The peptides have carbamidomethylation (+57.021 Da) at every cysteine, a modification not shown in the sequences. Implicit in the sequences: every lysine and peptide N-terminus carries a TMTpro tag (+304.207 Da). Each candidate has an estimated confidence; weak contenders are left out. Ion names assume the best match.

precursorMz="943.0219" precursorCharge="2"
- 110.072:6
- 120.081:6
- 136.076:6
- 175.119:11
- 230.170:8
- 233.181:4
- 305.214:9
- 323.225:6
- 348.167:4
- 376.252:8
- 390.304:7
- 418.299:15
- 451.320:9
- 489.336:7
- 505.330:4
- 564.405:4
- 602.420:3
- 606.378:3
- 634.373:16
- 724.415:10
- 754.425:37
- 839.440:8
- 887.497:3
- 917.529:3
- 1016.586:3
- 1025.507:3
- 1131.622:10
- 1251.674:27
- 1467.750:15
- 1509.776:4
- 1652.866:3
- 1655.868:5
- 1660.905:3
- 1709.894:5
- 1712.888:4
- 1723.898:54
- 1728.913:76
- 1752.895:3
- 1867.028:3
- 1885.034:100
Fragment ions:
m/z 175.119: y(1)
m/z 754.425: y(5)
m/z 1251.674: y(10)
m/z 1467.750: y(12)
m/z 418.299: b(1)
m/z 505.330: b(2)
m/z 634.373: b(3)
m/z 917.529: b(6)
m/z 1016.586: b(7)
m/z 1131.622: b(8)
m/z 348.167: y(2)-NH3
m/z 390.304: a(1)
m/z 606.378: a(3)
m/z 1885.034: precursor
m/z 136.076: immonium Y
m/z 305.214: whole tag
Candidate: LSEPSVVDLLYW[Trp->Kynurenin]R (probable, 90%)
Mods: oxidation to kynurenine on W12; Formula: C81[13C]7H138N18[15N]2O25; Calculated monoisotopic mass: 1884.0318 Da; Mass error: -1.3 ppm; Explained intensity: 53%; Bond coverage: 7 of 12; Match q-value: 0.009; Source protein: Reticulon (RTN4, A0A9F3VZH3); Protein positions: 777-789; Observed mass: 1884.029 Da; Residues whose order the peaks leave open: P4-V6, L9-W12

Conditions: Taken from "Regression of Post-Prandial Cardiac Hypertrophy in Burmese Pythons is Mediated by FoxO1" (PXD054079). Material from Python bivittatus was analysed. Recorded for this sample: material: heart ventricle tissue; mixed: pooled feeding timepoints (TMT multiplex). Proteolytic enzyme: trypsin. Source instrument: Q Exactive HF-X. Fragment peaks have been charge-reduced to 1+ wherever their charge could be determined.